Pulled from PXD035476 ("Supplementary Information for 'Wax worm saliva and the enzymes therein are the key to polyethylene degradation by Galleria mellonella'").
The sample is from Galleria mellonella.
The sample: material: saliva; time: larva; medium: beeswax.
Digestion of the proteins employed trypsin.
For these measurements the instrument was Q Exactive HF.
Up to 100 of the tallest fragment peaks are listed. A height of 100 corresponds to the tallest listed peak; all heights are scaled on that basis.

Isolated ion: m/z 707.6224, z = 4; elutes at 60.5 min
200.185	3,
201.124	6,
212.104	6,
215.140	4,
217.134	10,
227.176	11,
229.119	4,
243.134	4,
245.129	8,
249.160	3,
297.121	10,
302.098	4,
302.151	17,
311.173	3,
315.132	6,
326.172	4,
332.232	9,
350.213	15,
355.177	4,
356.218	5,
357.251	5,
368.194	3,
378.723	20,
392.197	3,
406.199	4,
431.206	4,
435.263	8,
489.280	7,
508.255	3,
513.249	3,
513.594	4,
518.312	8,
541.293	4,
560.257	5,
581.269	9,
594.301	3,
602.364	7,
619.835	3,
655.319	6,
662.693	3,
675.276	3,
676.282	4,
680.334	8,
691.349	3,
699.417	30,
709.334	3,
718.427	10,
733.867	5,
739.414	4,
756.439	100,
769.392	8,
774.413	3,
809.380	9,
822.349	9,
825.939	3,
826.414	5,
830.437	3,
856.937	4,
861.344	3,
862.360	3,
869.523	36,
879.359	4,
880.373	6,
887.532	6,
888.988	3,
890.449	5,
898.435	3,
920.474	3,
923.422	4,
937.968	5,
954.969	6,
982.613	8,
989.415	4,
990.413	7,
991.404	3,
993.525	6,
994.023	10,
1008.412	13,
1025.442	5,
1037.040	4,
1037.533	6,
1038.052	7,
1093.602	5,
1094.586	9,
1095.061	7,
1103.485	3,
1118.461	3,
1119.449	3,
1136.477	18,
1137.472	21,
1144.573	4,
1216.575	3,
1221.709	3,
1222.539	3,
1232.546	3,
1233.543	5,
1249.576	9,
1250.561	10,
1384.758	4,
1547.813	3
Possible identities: {"LIEANVDSPNVQYYKDFISIWK(cam)K": "very low"}
Neutral mass: 2826.460 Da
Assigned peaks:
* 227.176 = b2
* 332.232 = y2
* 356.218 = b3
* 518.312 = y3
* 541.293 = b5
* 662.693 = y15+++
* 718.427 = y5
* 774.413 = y11++
* 993.525 = y15++
* 994.023 = y15++ 13C
* 1037.040 = y16++
* 1037.533 = y16++ 13C
* 1093.602 = y8
* 1221.709 = y9
* 1384.758 = y10
* 1547.813 = y11